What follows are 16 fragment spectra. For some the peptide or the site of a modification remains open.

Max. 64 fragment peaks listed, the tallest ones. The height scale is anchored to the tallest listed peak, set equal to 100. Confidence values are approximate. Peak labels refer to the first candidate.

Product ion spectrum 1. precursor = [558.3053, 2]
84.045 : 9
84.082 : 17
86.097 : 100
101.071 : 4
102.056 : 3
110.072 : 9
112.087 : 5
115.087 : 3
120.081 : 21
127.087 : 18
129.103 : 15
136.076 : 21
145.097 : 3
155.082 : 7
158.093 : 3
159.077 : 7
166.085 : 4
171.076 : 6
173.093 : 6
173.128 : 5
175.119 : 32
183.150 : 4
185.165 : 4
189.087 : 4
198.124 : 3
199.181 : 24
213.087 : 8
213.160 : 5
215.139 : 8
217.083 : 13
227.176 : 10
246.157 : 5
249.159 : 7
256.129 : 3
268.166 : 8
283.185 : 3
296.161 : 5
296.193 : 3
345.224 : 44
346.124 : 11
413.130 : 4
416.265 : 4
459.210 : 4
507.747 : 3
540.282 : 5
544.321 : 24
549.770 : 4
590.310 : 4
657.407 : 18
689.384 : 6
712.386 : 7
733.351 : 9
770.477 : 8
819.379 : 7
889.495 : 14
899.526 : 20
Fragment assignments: imm. E-H2O = 84.045; imm. L/I = 86.097; imm. Q = 101.071; imm. E = 102.056; imm. R-NH3 = 112.087; y(1)-NH3 = 158.093; y(1) = 175.119; a(2) = 189.087; LI-CO internal = 199.181; b(2) = 217.083; LI internal = 227.176; y(2) = 246.157; y(3) = 345.224; b(3) = 346.124; y(4) = 416.265; b(4) = 459.210; y(5) = 544.321; y(6) = 657.407; y(7) = 770.477; y(8) = 899.526
Matches:
1. TDELIQAVAR (0.99)
Share of listed intensity explained: 56% | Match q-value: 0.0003 | Order not fixed by the main ion series: T1-D2

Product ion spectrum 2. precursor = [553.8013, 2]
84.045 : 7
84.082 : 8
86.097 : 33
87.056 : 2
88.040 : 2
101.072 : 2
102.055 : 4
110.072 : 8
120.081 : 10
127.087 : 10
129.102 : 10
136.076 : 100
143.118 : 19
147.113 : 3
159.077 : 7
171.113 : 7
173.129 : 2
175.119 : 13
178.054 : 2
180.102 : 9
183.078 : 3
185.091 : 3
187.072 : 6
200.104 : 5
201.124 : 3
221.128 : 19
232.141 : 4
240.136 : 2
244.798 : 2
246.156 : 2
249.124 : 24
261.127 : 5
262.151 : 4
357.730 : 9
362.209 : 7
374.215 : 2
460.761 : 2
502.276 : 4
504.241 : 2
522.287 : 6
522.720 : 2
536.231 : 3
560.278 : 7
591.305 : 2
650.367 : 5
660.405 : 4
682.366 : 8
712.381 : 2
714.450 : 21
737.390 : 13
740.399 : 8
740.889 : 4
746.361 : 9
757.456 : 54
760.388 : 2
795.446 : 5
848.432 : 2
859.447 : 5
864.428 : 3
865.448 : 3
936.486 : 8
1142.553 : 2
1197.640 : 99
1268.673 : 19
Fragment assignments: imm. Q-NH3 = 84.045; imm. L/I = 86.097; imm. Q = 101.072; imm. Y = 136.076; a(2) = 143.118; b(2) = 171.113; y(1) = 175.119; y(2) = 246.156; y(3) = 374.215; y(5) = 650.367; y(6) = 737.390; y(7)-NH3 = 848.432; y(7) = 865.448; y(8) = 936.486
Matches:
1. AVAQSYLQAR (0.99)
Share of listed intensity explained: 33% | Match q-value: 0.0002 | Taxon: Pseudomonas aeruginosa | Order not fixed by the main ion series: A1-V2, Y6-L7

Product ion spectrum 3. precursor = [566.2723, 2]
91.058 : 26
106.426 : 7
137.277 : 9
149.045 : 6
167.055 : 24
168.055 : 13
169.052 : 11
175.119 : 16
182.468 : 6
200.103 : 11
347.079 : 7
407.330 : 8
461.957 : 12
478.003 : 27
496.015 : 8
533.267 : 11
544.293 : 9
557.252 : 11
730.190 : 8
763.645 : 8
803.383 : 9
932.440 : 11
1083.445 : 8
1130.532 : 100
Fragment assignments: y(1) = 175.119; b(2) = 200.103; y(5) = 533.267; y(9) = 932.440
Matches:
1. AQEAAQEAASR (0.90)
Share of listed intensity explained: 14% | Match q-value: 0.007 | Order not fixed by the main ion series: A1-Q2, E3-Q6, E7-S10

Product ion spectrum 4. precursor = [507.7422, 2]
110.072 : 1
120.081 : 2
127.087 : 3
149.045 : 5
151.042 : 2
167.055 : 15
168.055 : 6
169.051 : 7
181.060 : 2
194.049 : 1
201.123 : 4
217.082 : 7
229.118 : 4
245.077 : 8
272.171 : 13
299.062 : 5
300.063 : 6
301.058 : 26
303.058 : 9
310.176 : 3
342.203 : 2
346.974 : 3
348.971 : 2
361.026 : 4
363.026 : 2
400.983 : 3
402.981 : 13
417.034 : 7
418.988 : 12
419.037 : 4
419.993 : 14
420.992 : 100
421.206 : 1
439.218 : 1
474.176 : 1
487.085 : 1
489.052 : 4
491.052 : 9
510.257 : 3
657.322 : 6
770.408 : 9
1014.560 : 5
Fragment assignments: imm. F = 120.081; a(2) = 217.082; b(2) = 245.077; y(2) = 310.176; y(3)-H2O = 421.206; y(3) = 439.218; y(4) = 510.257; y(5) = 657.322; y(6) = 770.408
Matches:
1. DELFAEYK (0.90)
Share of listed intensity explained: 12% | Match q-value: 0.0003 | Taxon: Pseudomonas aeruginosa | Order not fixed by the main ion series: D1-E2, Y7-K8

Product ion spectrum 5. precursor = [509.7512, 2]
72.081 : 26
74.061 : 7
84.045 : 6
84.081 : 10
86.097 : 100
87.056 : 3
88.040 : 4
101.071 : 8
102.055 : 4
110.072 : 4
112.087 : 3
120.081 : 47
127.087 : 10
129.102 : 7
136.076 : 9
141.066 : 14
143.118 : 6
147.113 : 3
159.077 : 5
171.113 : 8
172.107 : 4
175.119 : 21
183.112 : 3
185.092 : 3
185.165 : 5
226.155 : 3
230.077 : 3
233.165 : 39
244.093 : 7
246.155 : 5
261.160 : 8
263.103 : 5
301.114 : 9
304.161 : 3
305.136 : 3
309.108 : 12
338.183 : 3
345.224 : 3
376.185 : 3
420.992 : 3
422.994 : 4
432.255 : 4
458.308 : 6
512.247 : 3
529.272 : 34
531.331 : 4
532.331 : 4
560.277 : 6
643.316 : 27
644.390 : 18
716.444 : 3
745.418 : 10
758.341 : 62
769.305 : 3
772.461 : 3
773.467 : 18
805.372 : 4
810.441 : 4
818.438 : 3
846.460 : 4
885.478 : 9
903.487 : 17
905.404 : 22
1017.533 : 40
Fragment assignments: imm. E-H2O = 84.045; imm. L/I = 86.097; imm. N = 87.056; imm. D = 88.040; imm. Q = 101.071; imm. E = 102.055; imm. R-NH3 = 112.087; imm. F = 120.081; y(1) = 175.119; DN internal = 230.077; a(2) = 233.165; b(2) = 261.160; FD internal = 263.103; y(2) = 304.161; b(3) = 376.185; y(4)-NH3 = 512.247; y(4) = 529.272; y(5) = 643.316; y(6) = 758.341; y(7) = 905.404
Matches:
1. LFDNPQER (0.99)
Share of listed intensity explained: 55% | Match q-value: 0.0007 | Order not fixed by the main ion series: P5-Q6

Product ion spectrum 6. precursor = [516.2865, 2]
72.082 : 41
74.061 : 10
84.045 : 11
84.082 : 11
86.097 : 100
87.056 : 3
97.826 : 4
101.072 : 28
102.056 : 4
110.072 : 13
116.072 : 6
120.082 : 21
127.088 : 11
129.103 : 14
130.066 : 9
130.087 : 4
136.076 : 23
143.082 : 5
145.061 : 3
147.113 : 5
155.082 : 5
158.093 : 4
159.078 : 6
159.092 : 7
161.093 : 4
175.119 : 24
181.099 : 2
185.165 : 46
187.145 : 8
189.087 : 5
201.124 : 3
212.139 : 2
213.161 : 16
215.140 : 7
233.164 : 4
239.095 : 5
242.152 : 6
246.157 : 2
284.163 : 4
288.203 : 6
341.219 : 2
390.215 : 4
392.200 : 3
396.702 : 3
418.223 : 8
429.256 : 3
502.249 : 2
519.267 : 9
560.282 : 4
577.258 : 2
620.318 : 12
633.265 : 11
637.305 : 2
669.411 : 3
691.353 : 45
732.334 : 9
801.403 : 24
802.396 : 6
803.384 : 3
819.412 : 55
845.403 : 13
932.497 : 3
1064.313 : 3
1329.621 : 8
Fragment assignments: imm. V = 72.082; imm. T = 74.061; imm. Q-NH3 = 84.045; imm. L/I = 86.097; imm. Q = 101.072; y(1)-NH3 = 158.093; TG internal = 159.078; imm. W = 159.092; y(1) = 175.119; a(2) = 185.165; b(2) = 213.161; LQ internal = 242.152; b(3) = 341.219; y(3) = 418.223; y(4) = 519.267; y(5) = 620.318; y(6) = 691.353; y(7)-H2O = 801.403; y(7) = 819.412; y(8) = 932.497
Matches:
1. VLQATTGWR (0.99)
Share of listed intensity explained: 62% | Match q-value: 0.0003 | Taxon: Pseudomonas aeruginosa | Order not fixed by the main ion series: G7-W8

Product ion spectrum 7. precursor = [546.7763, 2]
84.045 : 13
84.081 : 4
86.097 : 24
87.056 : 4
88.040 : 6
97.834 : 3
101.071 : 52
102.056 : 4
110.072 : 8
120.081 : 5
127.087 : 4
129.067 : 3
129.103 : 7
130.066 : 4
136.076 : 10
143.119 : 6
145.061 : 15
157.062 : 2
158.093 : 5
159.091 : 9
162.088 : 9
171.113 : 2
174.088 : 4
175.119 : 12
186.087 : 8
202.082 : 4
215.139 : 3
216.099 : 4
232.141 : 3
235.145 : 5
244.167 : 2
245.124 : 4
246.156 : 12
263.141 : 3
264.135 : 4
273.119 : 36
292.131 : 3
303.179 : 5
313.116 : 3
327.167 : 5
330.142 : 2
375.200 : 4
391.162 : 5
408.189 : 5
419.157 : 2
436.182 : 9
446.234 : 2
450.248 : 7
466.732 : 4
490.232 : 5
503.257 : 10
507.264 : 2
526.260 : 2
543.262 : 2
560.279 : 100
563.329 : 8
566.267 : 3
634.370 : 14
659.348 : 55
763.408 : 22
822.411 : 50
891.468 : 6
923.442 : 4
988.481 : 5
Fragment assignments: imm. E-H2O = 84.045; imm. L/I = 86.097; a(1) = 87.056; imm. Q = 101.071; imm. E = 102.056; imm. F = 120.081; y(1)-NH3 = 158.093; a(2) = 174.088; y(1) = 175.119; b(2) = 202.082; y(2) = 232.141; y(3) = 303.179; b(3)-NH3 = 313.116; b(3) = 330.142; y(8) 2+ = 446.234; y(4) = 450.248; y(5) = 563.329; y(6) = 634.370; y(7) = 763.408; y(8) = 891.468
Matches:
1. NSQEALFAGR (0.99)
Share of listed intensity explained: 31% | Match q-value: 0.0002 | Order not fixed by the main ion series: N1-S2

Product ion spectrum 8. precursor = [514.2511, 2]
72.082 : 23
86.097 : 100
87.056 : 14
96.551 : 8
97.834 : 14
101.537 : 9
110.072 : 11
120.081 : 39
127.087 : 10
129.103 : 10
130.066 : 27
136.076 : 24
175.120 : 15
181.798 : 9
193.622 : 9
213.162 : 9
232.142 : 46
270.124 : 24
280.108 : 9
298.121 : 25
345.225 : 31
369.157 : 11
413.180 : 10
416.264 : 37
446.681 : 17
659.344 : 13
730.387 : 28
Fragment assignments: imm. L/I = 86.097; y(1) = 175.120; y(2) = 232.142; a(2) = 270.124; b(2)-H2O = 280.108; b(2) = 298.121; y(3) = 345.225; b(3) = 369.157; y(4) = 416.264; y(6) = 659.344; y(7) = 730.387
Matches:
1. [Gln->pyro-Glu]-QWADQALGR (0.99)
Share of listed intensity explained: 58% | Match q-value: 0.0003 | Order not fixed by the main ion series: Q1-W2, D4-Q5

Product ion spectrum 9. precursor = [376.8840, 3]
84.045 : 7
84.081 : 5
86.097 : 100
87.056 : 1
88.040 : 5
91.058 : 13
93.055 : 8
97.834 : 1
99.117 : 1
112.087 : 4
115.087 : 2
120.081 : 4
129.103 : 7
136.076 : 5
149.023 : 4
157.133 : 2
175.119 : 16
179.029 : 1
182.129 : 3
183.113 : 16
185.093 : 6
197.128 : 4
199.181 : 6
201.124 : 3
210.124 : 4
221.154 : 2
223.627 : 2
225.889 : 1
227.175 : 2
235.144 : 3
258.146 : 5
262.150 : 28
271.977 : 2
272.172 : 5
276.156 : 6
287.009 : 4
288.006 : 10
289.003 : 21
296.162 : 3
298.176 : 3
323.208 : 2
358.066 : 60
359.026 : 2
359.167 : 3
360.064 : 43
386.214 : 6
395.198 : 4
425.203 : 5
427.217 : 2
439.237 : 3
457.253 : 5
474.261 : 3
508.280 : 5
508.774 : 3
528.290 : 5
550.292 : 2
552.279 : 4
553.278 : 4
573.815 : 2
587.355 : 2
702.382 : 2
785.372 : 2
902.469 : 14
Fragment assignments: imm. E-H2O = 84.045; imm. L/I = 86.097; imm. D = 88.040; imm. R-NH3 = 112.087; y(1) = 175.119; a(2) = 199.181; y(3) 2+ = 223.627; b(2) = 227.175; y(6) 2+ = 395.198; y(8) 2+ = 508.280; y(7) = 902.469
Matches:
1. ILIVEDDRR (0.90)
Share of listed intensity explained: 32% | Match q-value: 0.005 | Order not fixed by the main ion series: V4-D6, D7-R8

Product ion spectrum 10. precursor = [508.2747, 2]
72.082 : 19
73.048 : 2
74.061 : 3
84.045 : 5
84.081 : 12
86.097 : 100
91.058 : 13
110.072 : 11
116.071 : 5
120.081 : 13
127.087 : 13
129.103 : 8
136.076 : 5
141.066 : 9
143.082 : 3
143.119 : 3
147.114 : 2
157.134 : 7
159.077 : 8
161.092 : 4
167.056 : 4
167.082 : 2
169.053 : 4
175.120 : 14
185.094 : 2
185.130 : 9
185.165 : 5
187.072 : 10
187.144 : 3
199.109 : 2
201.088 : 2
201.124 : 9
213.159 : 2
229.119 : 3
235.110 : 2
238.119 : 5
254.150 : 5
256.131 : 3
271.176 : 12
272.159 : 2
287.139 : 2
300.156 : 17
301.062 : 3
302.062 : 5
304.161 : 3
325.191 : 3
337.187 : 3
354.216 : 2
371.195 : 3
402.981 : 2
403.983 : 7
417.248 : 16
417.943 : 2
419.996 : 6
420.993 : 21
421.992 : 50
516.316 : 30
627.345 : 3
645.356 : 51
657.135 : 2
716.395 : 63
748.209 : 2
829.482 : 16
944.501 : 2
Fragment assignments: imm. V = 72.082; imm. E-H2O = 84.045; imm. L/I = 86.097; LA-CO internal = 157.134; a(2) = 159.077; y(1) = 175.120; LA internal = 185.130; VL-CO internal = 185.165; b(2) = 187.072; AE internal = 201.088; DL-CO internal = 201.124; VL internal = 213.159; DL internal = 229.119; a(3) = 272.159; y(2)-NH3 = 287.139; b(3) = 300.156; y(2) = 304.161; b(4) = 371.195; y(3) = 417.248; y(4) = 516.316; y(5)-H2O = 627.345; y(5) = 645.356; y(6) = 716.395; y(7) = 829.482; y(8) = 944.501
Matches:
1. ADLAEVLER (0.99)
Share of listed intensity explained: 61% | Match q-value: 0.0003 | Order not fixed by the main ion series: none

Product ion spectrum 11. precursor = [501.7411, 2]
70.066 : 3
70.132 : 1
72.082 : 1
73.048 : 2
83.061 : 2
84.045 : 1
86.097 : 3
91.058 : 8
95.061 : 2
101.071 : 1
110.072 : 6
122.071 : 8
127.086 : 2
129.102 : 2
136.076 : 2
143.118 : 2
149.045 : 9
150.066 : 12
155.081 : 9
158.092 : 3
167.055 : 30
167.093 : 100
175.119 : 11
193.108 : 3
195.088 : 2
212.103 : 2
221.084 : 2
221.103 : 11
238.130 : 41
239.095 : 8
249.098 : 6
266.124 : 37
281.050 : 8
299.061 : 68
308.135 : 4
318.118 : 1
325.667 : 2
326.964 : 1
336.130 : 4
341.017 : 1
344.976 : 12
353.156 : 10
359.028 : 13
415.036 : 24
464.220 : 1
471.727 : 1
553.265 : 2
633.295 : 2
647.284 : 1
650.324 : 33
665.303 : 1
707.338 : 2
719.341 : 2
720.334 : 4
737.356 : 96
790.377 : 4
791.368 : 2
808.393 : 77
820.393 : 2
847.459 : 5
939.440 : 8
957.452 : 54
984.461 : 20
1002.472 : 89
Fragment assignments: -
Matches: unknown

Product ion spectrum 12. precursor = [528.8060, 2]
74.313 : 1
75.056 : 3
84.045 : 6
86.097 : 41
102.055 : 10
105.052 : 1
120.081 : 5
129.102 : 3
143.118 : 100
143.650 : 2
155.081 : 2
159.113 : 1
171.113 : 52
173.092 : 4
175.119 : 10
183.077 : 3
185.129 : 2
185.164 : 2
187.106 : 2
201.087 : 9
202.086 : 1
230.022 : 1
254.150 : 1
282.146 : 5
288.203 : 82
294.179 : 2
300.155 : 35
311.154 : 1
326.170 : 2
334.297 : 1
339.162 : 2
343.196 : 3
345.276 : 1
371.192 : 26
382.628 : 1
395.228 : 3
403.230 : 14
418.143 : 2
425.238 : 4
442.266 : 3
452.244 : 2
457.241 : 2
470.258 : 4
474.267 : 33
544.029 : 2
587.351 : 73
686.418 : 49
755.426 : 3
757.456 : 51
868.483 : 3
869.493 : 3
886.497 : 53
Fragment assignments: imm. E-H2O = 84.045; imm. L/I = 86.097; imm. E = 102.055; a(2) = 143.118; b(2) = 171.113; EA-CO internal = 173.092; y(1) = 175.119; EA-H2O internal = 183.077; LA internal = 185.129; EA internal = 201.087; b(3)-H2O = 282.146; y(2) = 288.203; y(5) 2+ = 294.179; b(3) = 300.155; a(4) = 343.196; b(4) = 371.192; y(3) = 403.230; a(5) = 442.266; y(4)-NH3 = 457.241; b(5) = 470.258; y(4) = 474.267; y(5) = 587.351; y(6) = 686.418; y(7) = 757.456; y(8)-H2O = 868.483; y(8)-H2O iso1 = 869.493; y(8) = 886.497
Matches:
1. GIEAVLADLR (0.98)
Share of listed intensity explained: 93% | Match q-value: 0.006 | Taxon: Pseudomonas aeruginosa | Order not fixed by the main ion series: G1-I2

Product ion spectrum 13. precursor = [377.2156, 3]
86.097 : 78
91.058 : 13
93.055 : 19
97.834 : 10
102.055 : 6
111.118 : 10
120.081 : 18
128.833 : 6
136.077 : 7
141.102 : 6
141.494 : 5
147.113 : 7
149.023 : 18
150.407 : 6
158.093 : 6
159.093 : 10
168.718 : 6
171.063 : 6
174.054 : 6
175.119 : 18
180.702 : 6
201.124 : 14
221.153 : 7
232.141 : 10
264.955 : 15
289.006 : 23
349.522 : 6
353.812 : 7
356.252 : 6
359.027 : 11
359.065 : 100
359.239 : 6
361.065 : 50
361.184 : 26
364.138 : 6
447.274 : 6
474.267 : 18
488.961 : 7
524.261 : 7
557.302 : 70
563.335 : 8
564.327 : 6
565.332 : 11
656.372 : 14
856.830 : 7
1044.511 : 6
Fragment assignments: imm. L/I = 86.097; imm. E = 102.055; y(1)-NH3 = 158.093; y(1) = 175.119; y(2) = 232.141; y(3) = 361.184; y(4) = 474.267; b(5) = 557.302; b(6) = 656.372
Matches:
1. RTLADVIEGR (0.95)
Share of listed intensity explained: 35% | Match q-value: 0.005 | Taxon: Pseudomonas aeruginosa | Order not fixed by the main ion series: R1-D5

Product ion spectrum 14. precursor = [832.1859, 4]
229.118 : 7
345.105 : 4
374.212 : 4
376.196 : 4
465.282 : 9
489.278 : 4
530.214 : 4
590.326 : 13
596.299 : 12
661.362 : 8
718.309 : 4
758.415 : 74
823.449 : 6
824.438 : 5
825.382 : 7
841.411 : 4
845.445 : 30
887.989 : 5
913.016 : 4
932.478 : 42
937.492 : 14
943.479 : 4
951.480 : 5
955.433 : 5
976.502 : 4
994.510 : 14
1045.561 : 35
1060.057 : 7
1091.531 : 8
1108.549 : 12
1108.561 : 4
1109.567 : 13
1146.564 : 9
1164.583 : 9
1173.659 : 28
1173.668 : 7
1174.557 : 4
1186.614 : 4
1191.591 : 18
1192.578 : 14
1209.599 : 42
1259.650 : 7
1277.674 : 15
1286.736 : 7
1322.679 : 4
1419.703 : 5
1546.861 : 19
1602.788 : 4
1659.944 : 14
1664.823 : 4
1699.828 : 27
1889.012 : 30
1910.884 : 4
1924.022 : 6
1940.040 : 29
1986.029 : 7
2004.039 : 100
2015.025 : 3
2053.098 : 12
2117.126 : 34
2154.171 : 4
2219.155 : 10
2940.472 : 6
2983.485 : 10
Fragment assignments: LD internal = 229.118; DND internal = 345.105; IM[Oxidation]L internal = 374.212; y(3) = 376.196; b(4) = 465.282; y(4) = 489.278; y(5) = 590.326; b(11)-H2O 2+ = 596.299; y(6) = 661.362; y(7) = 758.415; b(7) = 823.449; b(15)-NH3 2+ = 825.382; y(8) = 845.445; y(16) 2+ = 887.989; y(9) = 932.478; b(8) = 937.492; b(17)-NH3 2+ = 955.433; b(9)-H2O = 976.502; b(9) = 994.510; y(10) = 1045.561; b(10)-NH3 = 1091.531; b(10) = 1108.549; y(11) = 1173.659; y(22)-NH3 2+ = 1186.614; b(11)-H2O = 1191.591; b(11)-NH3 = 1192.578; b(11) = 1209.599; y(12) = 1286.736; b(12) = 1322.679; b(13)-H2O = 1419.703; y(14) = 1546.861; y(15) = 1659.944; y(17) = 1889.012; y(18)-CH4SO = 1940.040; y(18)-H2O = 1986.029; y(18) = 2004.039; y(19) = 2117.126; y(20)-CH4SO = 2154.171
Matches:
1. IITHPNFNGNTLDNDIM[Oxidation]LIKLSSPATLNSR (0.99)
Share of listed intensity explained: 78% | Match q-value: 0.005 | Taxon: Sus scrofa | Order not fixed by the main ion series: I1-H4, P5-F7, M17-L18, N28-R30

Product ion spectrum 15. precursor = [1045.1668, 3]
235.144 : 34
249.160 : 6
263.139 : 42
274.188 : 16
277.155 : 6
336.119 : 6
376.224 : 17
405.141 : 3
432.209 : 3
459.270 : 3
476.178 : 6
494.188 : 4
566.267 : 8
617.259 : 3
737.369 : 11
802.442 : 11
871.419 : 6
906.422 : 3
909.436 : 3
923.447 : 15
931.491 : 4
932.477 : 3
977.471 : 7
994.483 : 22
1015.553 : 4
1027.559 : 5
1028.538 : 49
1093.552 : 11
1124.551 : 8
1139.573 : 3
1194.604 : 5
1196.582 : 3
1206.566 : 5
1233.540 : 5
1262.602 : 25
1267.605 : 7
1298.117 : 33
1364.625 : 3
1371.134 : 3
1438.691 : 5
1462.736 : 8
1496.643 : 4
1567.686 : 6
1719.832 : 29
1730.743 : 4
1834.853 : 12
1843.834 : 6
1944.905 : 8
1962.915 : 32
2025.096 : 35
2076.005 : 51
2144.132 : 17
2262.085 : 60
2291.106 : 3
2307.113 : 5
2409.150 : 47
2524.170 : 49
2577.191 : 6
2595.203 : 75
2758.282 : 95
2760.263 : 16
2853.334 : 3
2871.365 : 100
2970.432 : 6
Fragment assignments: a(2) = 235.144; LY-CO internal = 249.160; b(2) = 263.139; LY internal = 277.155; b(3) = 376.224; y(7) = 802.442; y(8) = 931.491; y(9) = 1028.538; y(19)-NH3 2+ = 1196.582; y(20) 2+ = 1262.602; y(21) 2+ = 1298.117; y(22)-NH3 2+ = 1371.134; y(12) = 1462.736; y(14) = 1719.832; b(14) = 1834.853; y(16)-H2O = 1944.905; y(16) = 1962.915; y(17) = 2076.005; y(18) = 2262.085; y(19) = 2409.150; y(20) = 2524.170; y(21)-H2O = 2577.191; y(21) = 2595.203; y(22) = 2758.282; y(23)-H2O = 2853.334; y(23) = 2871.365; y(24) = 2970.432
Matches:
1. YVLYADFWIQDQEYRDPETGEILNR (0.99)
Share of listed intensity explained: 74% | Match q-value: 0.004 | Order not fixed by the main ion series: Q10-D11, Q12-E13, R15-D16, T19-R25

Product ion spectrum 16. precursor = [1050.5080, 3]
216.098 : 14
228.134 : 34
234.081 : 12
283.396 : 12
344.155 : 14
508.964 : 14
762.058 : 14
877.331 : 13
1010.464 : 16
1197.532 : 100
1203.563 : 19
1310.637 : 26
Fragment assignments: TN internal = 216.098; b(20) 2+ = 1197.532; y(21) 2+ = 1203.563; b(11) = 1310.637
Matches:
1. YKTVDHFFGTNFC[Carbamidomethyl]TLDTC[Carbamidomethyl]GESPLIKAK (0.60)

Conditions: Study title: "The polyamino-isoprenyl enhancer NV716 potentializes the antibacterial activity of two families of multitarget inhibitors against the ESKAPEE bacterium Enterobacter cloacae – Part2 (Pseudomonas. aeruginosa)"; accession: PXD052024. Species: Pseudomonas aeruginosa BWHPSA046. Lysate (1 mg/mL) incubated with CyC32yne 200 µM or DMSO overnight; click reaction with desthiobiotin-PEG3-azide; acetone precipitation; streptavidin enrichment; in-gel trypsin digestion; nanoLC-MS/MS on Q Exactive Plus (HCD). enzyme=trypsin. Acquisition was done on Q Exactive Plus. Fragments with a clear isotope pattern were recalculated as singly charged ions.